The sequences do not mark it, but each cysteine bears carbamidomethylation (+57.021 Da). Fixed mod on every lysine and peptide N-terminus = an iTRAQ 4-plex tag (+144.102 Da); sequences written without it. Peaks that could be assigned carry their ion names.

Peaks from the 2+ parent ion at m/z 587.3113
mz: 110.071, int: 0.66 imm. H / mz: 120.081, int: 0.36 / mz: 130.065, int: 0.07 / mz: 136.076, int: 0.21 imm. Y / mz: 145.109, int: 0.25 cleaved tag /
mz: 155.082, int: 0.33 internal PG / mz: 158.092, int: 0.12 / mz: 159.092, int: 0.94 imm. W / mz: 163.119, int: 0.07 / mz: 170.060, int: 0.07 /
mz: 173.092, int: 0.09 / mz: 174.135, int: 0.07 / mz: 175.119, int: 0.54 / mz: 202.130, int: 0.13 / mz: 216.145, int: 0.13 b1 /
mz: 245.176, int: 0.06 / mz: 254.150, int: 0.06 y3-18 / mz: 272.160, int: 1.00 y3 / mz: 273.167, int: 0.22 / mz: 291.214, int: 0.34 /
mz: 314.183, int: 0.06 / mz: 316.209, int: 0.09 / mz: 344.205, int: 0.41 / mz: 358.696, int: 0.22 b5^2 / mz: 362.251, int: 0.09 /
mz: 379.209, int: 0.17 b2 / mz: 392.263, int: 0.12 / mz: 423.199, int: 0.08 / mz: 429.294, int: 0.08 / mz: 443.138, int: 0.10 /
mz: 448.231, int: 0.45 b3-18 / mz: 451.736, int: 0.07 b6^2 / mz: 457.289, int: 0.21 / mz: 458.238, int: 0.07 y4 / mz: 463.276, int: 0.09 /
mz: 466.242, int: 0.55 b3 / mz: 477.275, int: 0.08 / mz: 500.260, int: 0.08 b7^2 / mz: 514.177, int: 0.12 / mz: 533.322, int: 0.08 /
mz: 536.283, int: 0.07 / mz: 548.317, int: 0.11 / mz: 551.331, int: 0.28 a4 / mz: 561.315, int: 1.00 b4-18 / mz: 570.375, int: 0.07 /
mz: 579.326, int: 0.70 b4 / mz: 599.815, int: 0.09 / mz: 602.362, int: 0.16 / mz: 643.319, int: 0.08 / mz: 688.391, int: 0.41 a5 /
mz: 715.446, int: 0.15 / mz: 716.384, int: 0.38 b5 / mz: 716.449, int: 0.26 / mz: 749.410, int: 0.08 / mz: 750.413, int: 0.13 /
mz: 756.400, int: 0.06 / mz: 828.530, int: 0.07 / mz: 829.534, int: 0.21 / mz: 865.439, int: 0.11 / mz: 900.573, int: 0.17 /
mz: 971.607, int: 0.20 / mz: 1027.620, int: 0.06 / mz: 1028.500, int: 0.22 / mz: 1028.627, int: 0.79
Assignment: AYSLHWPGV
Match confidence: confident
Alternatives: n/a
Modifications: only the fixed ones | Molecular formula: C54[13C]3H80N13[15N]O13 | Error: -1.7 ppm | Intensity explained: 54%

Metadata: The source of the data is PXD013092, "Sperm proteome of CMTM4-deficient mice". The biological source of the sample is Mus musculus. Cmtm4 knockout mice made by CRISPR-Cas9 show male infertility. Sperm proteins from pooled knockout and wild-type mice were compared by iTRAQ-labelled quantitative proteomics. Recorded for this sample: material: sperm; itraq mix: Cmtm4 knockout and wild type. Digestion was done with trypsin. The experiment used Q Exactive as its mass spectrometer.